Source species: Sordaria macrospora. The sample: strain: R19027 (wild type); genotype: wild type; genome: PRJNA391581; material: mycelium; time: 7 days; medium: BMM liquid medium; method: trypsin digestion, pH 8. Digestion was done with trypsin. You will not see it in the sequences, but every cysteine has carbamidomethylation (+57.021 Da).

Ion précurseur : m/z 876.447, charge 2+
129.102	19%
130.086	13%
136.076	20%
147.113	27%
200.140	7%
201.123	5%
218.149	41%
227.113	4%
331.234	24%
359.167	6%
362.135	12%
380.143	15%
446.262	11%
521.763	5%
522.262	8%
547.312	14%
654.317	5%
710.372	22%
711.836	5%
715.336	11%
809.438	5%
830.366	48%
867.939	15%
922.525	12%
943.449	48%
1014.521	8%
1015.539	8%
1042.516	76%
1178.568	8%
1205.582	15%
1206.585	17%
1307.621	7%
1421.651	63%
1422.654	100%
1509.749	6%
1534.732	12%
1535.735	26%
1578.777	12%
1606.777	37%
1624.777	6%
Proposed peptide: SRDNLEDLVYTDIAK
Chance of being right: 99%
Runners-up: -
Modified residues: none
Formula: C75H122N20O28
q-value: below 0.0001
Protein match: Tyrosine--tRNA ligase (SMACR_05150, A0A8S8ZM13)
Protein positions: 304-318
Protein's organism: Sordaria macrospora
Observed mass: 1750.879 Da
Labelled peaks:
129.102	19% <y1-H2O>
130.086	13% <y1-NH3>
136.076	20% <immonium Y>
147.113	27% <y1>
200.140	7% <y2-H2O>
201.123	5% <y2-NH3>
218.149	41% <y2>
227.113	4% <b2-NH3>
331.234	24% <y3>
359.167	6% <b3>
362.135	12% <internal YTD-H2O>
380.143	15% <internal YTD>
446.262	11% <y4>
521.763	5% <b9++>
522.262	8% <none>
547.312	14% <y5>
654.317	5% <none>
710.372	22% <y6>
711.836	5% <none>
715.336	11% <b6>
809.438	5% <y7>
830.366	48% <b7>
867.939	15% <p-NH3++>
922.525	12% <y8>
943.449	48% <b8>
1014.521	8% <a9>
1015.539	8% <none>
1042.516	76% <b9>
1178.568	8% <none>
1205.582	15% <b10>
1206.585	17% <b10 isotope>
1307.621	7% <none>
1421.651	63% <b12>
1422.654	100% <b12 isotope>
1509.749	6% <none>
1534.732	12% <b13>
1535.735	26% <none>
1578.777	12% <none>
1606.777	37% <none>
1624.777	6% <none>